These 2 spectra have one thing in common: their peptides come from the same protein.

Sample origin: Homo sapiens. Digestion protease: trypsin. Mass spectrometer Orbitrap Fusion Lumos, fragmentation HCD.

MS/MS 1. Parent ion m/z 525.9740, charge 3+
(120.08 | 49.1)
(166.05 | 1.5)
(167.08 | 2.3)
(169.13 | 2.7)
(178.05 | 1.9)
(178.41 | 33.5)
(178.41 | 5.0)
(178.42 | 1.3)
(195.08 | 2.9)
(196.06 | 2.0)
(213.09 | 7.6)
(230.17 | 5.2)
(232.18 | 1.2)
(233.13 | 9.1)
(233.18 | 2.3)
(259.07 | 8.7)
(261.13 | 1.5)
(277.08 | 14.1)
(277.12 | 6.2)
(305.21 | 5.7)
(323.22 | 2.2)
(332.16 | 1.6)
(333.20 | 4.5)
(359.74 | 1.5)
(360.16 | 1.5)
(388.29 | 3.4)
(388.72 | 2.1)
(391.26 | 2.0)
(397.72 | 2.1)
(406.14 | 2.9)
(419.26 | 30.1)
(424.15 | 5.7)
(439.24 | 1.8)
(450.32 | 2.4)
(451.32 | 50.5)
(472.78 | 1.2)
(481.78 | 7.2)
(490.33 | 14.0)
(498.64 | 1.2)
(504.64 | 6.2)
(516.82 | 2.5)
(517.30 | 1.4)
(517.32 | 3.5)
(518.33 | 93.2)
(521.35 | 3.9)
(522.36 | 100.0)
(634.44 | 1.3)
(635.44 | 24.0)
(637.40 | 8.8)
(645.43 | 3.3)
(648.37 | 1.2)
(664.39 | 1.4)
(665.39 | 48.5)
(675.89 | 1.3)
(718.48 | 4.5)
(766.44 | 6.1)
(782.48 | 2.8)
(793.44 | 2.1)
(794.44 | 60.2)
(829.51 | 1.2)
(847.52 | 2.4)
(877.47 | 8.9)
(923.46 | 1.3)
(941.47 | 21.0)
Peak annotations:
y1	451.32
y2	522.36
y3	635.44
y4	782.48
b1	419.26
b2	518.33
b3	665.39
b4	794.44
b5	941.47
y4-CH4SO	718.48
y5-CH4SO	847.52
b3-NH3	648.37
b5-CH4SO	877.47
b5-H2O	923.46
a1	391.26
a2	490.33
a3	637.40
a4	766.44
precursor-CH4SO+++	504.64
int. M[+15.9949]I-CO	233.13
int. EM[+15.9949]-H2O	259.07
int. M[+15.9949]I	261.13
int. EM[+15.9949]	277.08
int. FE	277.12
int. M[+15.9949]IA	332.16
int. FEM[+15.9949]-H2O	406.14
int. FEM[+15.9949]	424.15
immonium F	120.08
tag ion	305.21
Possible identities:
- [+304.2071]-NVFEM[+15.9949]IAK[+304.2071], high, 99%

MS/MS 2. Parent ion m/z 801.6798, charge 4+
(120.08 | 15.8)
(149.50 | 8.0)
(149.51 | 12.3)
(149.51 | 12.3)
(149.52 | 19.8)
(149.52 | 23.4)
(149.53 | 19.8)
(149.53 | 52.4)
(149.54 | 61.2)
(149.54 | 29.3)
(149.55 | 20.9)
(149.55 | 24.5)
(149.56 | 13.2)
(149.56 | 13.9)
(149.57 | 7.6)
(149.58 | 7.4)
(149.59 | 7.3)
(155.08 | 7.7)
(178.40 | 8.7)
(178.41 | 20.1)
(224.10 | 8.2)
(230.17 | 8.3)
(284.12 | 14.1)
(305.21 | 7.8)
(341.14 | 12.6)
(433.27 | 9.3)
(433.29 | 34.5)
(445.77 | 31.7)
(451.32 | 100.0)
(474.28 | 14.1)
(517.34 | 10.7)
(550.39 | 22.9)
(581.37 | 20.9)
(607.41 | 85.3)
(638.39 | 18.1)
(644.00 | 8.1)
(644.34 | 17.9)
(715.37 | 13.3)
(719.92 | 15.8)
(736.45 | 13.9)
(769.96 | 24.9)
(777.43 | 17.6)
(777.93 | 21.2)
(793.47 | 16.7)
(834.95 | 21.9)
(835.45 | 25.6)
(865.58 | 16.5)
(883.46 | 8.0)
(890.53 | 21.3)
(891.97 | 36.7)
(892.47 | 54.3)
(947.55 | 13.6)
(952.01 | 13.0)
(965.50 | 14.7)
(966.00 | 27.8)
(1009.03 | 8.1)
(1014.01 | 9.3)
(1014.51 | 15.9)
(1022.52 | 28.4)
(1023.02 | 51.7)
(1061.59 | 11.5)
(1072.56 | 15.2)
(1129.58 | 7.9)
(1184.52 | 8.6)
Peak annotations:
y1	451.32
y2	550.39
y3	607.41
y4	736.45
y5	793.47
y6	890.53
y6++	445.77
y7	947.55
y7++	474.28
y8	1061.59
b1	433.27
b2	865.58
b2++	433.29
b4++	517.34
b5++	581.37
b6++	638.39
b7++	719.92
b8++	777.43
b9++	834.95
b10++	891.97
b11++	965.50
b12++	1022.52
b10-NH3++	883.46
b12-NH3++	1014.01
int. GP	155.08
int. PGE	284.12
int. GPGE	341.14
immonium F	120.08
tag ion	305.21
b8++ isotope	777.93
b9++ isotope	835.45
b10++ isotope	892.47
b11++ isotope	966.00
b12-NH3++ isotope	1014.51
b12++ isotope	1023.02
Possible identities:
- [+304.2071]-QK[+304.2071]PAQNYDDNFNVNGPGEGVK[+304.2071], high, 99%

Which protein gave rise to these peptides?
DnaJ homolog subfamily C member 21 (DNAJC21, Q5F1R6).

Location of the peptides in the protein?
NVFEMIAK (113-120), QKPAQNYDDNFNVNGPGEGVK (391-411).

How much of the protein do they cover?
They account for 29 of the protein's 531 residues (5%).